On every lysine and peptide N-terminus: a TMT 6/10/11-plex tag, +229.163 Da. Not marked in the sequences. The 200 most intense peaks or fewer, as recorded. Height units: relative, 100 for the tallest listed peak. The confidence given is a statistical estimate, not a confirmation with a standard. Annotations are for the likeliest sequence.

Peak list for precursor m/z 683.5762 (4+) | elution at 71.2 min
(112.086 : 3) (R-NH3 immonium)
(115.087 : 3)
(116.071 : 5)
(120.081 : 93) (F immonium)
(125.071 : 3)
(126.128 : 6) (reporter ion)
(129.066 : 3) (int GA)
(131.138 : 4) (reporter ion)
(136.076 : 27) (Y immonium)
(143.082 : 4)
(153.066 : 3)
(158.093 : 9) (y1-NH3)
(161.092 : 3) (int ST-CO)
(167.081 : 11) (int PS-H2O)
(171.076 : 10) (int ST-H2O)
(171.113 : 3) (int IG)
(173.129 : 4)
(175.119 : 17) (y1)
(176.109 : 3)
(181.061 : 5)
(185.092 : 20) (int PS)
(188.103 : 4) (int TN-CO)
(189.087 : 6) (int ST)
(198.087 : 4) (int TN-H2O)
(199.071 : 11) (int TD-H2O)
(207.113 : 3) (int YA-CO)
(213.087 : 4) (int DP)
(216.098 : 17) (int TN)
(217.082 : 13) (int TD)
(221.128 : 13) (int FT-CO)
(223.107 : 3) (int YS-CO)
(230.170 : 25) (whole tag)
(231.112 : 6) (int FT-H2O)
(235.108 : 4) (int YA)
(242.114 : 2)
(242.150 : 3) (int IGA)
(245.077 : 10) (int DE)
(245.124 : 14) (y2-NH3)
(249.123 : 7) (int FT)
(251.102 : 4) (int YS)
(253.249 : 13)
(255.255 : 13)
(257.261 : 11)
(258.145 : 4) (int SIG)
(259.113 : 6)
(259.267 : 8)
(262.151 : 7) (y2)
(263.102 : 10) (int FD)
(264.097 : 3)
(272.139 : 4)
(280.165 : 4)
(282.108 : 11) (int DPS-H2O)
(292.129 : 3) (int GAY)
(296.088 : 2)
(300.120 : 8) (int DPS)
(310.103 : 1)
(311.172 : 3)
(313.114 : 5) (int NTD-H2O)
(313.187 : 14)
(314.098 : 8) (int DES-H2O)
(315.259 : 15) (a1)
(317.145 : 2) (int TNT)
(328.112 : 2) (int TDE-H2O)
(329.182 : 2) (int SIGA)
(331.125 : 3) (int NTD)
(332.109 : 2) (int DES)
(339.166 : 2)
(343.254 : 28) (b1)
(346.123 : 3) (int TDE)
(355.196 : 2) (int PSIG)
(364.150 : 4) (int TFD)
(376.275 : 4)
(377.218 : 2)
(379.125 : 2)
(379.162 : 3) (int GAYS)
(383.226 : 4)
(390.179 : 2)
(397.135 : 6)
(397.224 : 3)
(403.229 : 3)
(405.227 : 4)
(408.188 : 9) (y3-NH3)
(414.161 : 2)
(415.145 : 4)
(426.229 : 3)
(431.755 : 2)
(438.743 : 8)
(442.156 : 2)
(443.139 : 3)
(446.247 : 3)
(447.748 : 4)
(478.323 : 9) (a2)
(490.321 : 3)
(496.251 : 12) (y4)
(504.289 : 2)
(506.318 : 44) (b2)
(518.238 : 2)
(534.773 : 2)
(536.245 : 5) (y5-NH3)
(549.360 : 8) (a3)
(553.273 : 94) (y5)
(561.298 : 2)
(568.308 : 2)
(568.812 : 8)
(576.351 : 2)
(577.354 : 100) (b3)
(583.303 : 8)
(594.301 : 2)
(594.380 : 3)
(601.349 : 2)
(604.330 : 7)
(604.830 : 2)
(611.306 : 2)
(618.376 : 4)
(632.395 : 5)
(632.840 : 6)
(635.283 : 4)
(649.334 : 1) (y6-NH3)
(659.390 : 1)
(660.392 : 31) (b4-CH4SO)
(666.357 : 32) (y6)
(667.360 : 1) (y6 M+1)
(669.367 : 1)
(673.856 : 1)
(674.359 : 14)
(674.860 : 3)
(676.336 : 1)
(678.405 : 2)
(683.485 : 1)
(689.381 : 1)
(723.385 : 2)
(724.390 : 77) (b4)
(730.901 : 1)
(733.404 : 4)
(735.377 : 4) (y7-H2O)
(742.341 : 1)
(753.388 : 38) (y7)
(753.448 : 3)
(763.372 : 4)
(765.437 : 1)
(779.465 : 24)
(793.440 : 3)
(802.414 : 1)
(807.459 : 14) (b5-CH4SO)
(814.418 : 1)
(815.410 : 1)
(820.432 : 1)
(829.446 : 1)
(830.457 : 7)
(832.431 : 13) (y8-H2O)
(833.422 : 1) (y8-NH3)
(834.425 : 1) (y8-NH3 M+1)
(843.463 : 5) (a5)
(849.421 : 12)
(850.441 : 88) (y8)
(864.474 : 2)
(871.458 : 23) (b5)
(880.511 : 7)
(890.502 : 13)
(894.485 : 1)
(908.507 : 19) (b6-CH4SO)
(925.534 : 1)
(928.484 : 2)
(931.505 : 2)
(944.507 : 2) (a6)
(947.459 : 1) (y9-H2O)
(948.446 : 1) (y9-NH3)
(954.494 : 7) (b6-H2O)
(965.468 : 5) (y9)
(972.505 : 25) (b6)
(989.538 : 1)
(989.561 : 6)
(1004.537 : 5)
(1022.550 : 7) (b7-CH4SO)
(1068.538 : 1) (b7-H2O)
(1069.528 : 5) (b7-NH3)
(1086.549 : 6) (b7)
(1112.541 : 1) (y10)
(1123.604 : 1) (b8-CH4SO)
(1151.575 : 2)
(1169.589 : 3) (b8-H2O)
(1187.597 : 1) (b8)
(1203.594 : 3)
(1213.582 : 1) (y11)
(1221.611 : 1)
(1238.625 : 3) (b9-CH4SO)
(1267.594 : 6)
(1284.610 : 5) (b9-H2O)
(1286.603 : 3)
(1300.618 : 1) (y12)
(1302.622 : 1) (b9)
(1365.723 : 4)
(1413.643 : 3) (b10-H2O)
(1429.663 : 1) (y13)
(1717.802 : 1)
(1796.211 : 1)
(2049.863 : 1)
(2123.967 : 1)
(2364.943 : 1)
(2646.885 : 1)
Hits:
- IYAM[+15.9949]FTNTDESTFDPSIGAYSR [secure, 99%]
Modified residues: oxidation on M4
Molecular formula: C118[13C]4H180N27[15N]O41S
Calculated mass: 2730.2686 Da
Matched intensity: 75%
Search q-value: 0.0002
Source protein: Cupin type-1 domain-containing protein (KIW84_024656, A0A9D5BCZ9)
Residues: 152-173
Neutral mass: 2730.276 Da

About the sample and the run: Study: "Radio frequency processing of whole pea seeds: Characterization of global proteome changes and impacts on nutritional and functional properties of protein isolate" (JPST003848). Organism(s): Lathyrus oleraceus subsp. oleraceus. Sample details: material: seed protein isolate. Digest: trypsin. Recorded on Q Exactive.